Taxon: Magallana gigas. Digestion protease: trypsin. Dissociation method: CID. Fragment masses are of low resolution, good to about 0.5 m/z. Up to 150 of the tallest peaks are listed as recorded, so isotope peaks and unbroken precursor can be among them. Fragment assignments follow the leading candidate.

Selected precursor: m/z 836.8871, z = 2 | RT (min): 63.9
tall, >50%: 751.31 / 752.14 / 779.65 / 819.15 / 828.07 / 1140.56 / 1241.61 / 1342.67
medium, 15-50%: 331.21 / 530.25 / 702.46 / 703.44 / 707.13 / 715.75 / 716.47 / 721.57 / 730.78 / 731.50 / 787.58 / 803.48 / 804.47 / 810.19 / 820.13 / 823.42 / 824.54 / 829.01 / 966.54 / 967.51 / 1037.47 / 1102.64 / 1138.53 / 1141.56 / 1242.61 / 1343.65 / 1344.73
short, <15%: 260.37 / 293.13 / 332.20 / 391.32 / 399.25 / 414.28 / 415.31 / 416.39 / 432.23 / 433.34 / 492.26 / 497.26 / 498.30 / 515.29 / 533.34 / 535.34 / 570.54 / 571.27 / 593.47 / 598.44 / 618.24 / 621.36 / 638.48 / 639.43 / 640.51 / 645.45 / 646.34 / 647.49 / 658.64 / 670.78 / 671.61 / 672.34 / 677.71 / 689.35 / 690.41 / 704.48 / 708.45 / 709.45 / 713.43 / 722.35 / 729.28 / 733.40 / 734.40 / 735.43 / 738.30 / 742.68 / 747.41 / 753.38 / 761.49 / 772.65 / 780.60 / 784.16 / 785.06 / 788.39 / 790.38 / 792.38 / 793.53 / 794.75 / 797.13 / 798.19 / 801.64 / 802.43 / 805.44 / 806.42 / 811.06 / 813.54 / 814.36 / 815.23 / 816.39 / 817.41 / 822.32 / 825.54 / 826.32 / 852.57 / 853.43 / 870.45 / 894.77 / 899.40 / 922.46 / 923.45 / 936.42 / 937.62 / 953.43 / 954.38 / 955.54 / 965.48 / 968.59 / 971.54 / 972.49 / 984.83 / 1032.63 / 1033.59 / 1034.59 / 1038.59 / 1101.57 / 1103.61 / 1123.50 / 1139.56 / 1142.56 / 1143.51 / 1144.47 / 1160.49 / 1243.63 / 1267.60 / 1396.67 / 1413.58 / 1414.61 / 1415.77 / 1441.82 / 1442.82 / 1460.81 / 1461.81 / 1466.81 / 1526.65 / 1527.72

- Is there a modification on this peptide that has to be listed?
  Yes, carbamidomethylation on C1 and propionamide on C6.

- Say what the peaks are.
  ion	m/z
p-H2O++	828.07
y12+	1342.67
y10+	1140.56
y11+	1241.61
y9+	966.54
y7+	702.46
y8+	803.48
y12+ isotope	1343.65
b3+	331.21
y10+ isotope	1141.56
y11+ isotope	1242.61
y8+ isotope	804.47
y13++	721.57
y7+ isotope	703.44
y9+ isotope	967.51
y5+	530.25
b4+	432.23
y6+	645.45
y13+	1441.82
y4+	416.39
b10+	1143.51
b6-H2O+	689.35
b13+	1413.58
b8+	971.54
b5-H2O+	515.29
b14+	1526.65
b7+	870.45
b8-H2O+	953.43
b13+ isotope	1414.61
b8-H2O+ isotope	954.38
b5+	533.34
b6-H2O+ isotope	690.41
b13-NH3+	1396.67
b4-H2O+	414.28
b14+ isotope	1527.72
y13+ isotope	1442.82
b10+ isotope	1144.47
y6+ isotope	646.34
b8+ isotope	972.49
y2+	260.37

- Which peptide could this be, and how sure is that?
  1. C(cam)AVTTC(pam)YTGDNGVLK	highly likely

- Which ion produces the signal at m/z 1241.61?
  The ion observed at m/z 1241.61 is y11+. It represents the last 11 residues (TCYTGDNGVLK), charge 1+.

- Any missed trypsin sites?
  The peptide contains none.

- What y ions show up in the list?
  y2, y4, y5, y6, y7, y8, y9, y10, y11, y12 and y13.

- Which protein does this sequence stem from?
  Uncharacterized protein (A0A8W8P2Q2), residues 37 to 51; number of other genes with the same peptide: 10.